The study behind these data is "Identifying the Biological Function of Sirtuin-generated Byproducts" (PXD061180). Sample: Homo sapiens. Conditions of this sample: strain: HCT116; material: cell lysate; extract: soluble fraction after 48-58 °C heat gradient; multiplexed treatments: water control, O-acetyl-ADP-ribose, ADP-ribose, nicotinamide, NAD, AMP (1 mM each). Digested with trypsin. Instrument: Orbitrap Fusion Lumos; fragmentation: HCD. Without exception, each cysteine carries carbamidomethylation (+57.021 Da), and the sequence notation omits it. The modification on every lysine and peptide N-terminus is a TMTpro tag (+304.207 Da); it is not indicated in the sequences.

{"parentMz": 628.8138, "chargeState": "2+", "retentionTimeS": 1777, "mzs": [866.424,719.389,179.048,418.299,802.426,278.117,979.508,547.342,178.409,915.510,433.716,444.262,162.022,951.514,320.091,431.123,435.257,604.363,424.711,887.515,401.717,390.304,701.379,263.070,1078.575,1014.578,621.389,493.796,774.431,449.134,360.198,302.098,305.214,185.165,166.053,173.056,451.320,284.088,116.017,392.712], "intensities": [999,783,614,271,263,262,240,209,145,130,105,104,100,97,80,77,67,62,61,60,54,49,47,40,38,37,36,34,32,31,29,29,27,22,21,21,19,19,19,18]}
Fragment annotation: 173.056 = GD internal, 179.048 = y1, 263.070 = DM[Oxidation] internal, 278.117 = y2, 284.088 = EGD-H2O internal, 302.098 = EGD internal, 305.214 = whole tag, 320.091 = GDM[Oxidation] internal, 390.304 = a1, 418.299 = b1, 449.134 = EGDM[Oxidation] internal, 547.342 = b2, 604.363 = b3, 701.379 = b4-H2O, 719.389 = b4, 802.426 = b5-CH4SO, 866.424 = b5, 915.510 = b6-CH4SO, 951.514 = a6, 979.508 = b6, 1014.578 = b7-CH4SO, 1078.575 = b7
Interpretation: IEGDM[Oxidation]IVC - 99%
Modified residues: oxidation on M5
Chemical formula: C46[13C]7H90N10[15N]2O18S2
Calculated monoisotopic mass: 1255.6113 Da
Error: +1.4 ppm
Intensity explained: 81%
Bonds covered: 7 of 7
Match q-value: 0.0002
Protein's organism: Homo sapiens
Neutral mass: 1255.613 Da
Residues the ladder does not order: none